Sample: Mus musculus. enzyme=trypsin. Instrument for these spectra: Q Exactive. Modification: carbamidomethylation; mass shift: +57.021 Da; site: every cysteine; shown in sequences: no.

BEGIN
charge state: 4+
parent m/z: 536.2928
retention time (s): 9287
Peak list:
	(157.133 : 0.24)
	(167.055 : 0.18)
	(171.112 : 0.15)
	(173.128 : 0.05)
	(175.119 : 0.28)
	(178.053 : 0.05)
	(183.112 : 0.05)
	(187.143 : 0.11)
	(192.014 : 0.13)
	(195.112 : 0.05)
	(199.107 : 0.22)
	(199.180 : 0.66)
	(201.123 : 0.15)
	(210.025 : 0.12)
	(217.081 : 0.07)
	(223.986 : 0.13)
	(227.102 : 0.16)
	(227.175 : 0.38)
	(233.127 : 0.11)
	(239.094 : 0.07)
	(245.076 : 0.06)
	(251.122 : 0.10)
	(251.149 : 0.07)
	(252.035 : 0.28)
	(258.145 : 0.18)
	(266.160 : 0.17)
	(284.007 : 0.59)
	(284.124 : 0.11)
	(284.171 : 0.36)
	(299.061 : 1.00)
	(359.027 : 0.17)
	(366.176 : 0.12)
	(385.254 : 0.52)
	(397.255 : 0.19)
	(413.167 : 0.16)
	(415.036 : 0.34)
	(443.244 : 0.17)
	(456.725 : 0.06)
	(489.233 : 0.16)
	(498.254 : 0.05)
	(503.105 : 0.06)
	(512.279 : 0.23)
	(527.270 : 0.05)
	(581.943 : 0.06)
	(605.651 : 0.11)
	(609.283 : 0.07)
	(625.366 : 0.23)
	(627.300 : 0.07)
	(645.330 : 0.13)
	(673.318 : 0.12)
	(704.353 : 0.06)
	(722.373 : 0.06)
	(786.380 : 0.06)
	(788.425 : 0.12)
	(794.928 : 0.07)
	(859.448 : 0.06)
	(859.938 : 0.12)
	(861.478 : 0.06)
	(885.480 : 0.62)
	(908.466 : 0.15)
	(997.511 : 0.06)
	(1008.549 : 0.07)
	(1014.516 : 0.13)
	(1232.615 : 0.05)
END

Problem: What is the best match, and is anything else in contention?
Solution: ILTPEGELFKEPYLDIHK 99%

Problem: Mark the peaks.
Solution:
199.180: a(2)+
227.175: b(2)+
266.160: y(2)-H2O+
284.124: internal PEG
284.171: y(2)+
366.176: internal DIH
397.255: y(3)+
413.167: internal PEGE
443.244: y(7)++
489.233: internal PYLD
512.279: y(4)+
605.651: y(15)+++
625.366: y(5)+
673.318: internal PEGELF
722.373: b(7)-H2O+
788.425: y(6)+
794.928: y(13)++
859.448: y(14)++
885.480: y(7)+
997.511: y(8)-NH3+
1014.516: y(8)+

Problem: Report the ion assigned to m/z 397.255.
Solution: Assignment for m/z 397.255: y(3)+, i.e. the last 3 residues (IHK), charge 1+.

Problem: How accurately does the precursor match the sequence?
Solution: The m/z calculates to 536.2925, so the error is +0.6 ppm.

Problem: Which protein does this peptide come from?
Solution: Hedgehog-interacting protein (Hhip, Q7TN16), residues 253 to 270.

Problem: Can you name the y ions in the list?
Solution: y2, y3, y4, y5, y6, y7, y8, y13, y14 and y15.